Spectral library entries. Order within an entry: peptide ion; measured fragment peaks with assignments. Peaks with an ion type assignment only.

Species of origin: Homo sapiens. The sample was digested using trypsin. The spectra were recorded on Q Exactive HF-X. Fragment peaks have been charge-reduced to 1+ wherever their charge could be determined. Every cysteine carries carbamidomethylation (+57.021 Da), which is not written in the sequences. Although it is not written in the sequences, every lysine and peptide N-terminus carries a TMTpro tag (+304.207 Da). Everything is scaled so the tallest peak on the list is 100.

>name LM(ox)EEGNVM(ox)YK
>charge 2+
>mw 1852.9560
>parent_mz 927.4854
Mass	INTENSITY	annotation
136.076	5	imm. Y
305.214	68	intact tag
390.304	49	a1
418.299	99	b1
451.321	100	y1
501.337	18	b2-CH4SO
565.335	12	b2
614.385	54	y2
630.381	22	b3-CH4SO
694.380	11	b3
697.423	80	y3-CH4SO
759.423	31	b4-CH4SO
761.421	18	y3
795.426	4	a4
796.491	26	y4-CH4SO
816.442	13	b5-CH4SO
823.421	22	b4
880.437	8	b5
930.487	69	b6-CH4SO
966.491	8	a6
967.557	41	y6-CH4SO
994.486	34	b6
1029.555	74	b7-CH4SO
1065.561	25	a7
1093.552	22	b7
1096.598	15	y7-CH4SO
1160.595	6	y7
1176.590	16	b8-CH4SO
1225.638	13	y8-CH4SO
1289.644	4	y8
1339.658	5	b9-CH4SO
1372.668	13	y9-CH4SO
//
Conf.: 99%

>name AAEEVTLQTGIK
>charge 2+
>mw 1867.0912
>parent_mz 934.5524
Mass	INTENSITY	annotation
201.087	3	internal-AE
214.155	2	internal-LQ-CO
242.150	3	internal-LQ
305.214	32	intact tag
330.129	3	internal-AEE
348.256	15	a1
376.252	50	b1
444.243	4	internal-TLQT
447.289	21	b2
451.320	100	y1
548.338	6	a3
564.405	14	y2
576.332	33	b3
621.426	42	y3
677.380	14	a4
705.374	72	b4
722.474	44	y4
776.448	10	a5
804.443	61	b5
832.526	5	y5-H2O
833.507	15	y5-NH3
850.534	24	y5
877.497	3	a6
887.480	25	b6-H2O
905.491	48	b6
963.616	18	y6
990.579	4	a7
1000.564	22	b7-H2O
1018.575	24	b7
1046.652	3	y7-H2O
1064.666	21	y7
1118.638	2	a8
1146.634	28	b8
1163.732	9	y8
1229.668	4	b9-H2O
1247.677	10	b9
1286.691	8	b10-H2O
1292.777	3	y9
1304.702	13	b10
1417.784	10	b11
1421.819	4	y10
1492.853	7	y11
1868.101	60	prec
//
Conf.: 99%

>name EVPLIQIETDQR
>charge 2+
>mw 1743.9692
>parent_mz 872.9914
Mass	INTENSITY	annotation
112.087	4	imm. R-NH3
157.109	2	y1-H2O
158.093	5	y1-NH3
175.119	19	y1
285.167	4	y2-H2O
286.151	11	y2-NH3
303.178	100	y2
305.214	10	intact tag
324.228	4	internal-PLI
355.235	2	internal-LIQ
371.191	1	internal-QIE
401.179	2	y3-NH3
406.263	9	a1
418.205	2	y3
434.258	52	b1
452.287	10	internal-PLIQ
505.331	10	a2
519.253	9	y4
533.326	33	b2
565.371	4	internal-PLIQI
630.379	4	b3
648.295	2	y5
694.414	3	internal-PLIQIE
715.469	3	a4
743.463	15	b4
761.380	3	y6
856.548	5	b5
857.551	5	b5 M+1
889.439	4	y7
984.606	3	b6
1002.523	4	y8
1097.688	2	b7
1195.640	2	y10-NH3
//
Conf.: 99%

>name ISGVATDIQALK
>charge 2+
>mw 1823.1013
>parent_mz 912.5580
Mass	INTENSITY	annotation
171.113	3	internal-VA
200.103	3	internal-QA
242.150	4	internal-IQ
244.129	3	internal-SGV
288.119	3	internal-ATD
305.214	58	intact tag
315.167	3	internal-SGVA
390.304	39	a1
418.299	72	b1
451.320	100	y1
477.337	2	a2
505.331	18	b2
544.343	3	b3-H2O
562.353	32	b3
564.405	39	y2
633.427	19	a4
635.442	40	y3
661.421	41	b4
704.464	3	a5
732.458	29	b5
745.490	4	y4-H2O
746.474	8	y4-NH3
763.501	25	y4
833.506	17	b6
876.586	31	y5
930.525	5	b7-H2O
948.533	76	b7
991.611	12	y6
1033.621	4	a8
1061.618	24	b8
1092.661	15	y7
1163.699	19	y8
1171.668	3	b9-H2O
1189.677	36	b9
1232.718	3	a10
1260.715	25	b10
1319.787	5	y10
1373.798	17	b11
1406.820	22	y11
1824.112	74	prec
//
Conf.: 99%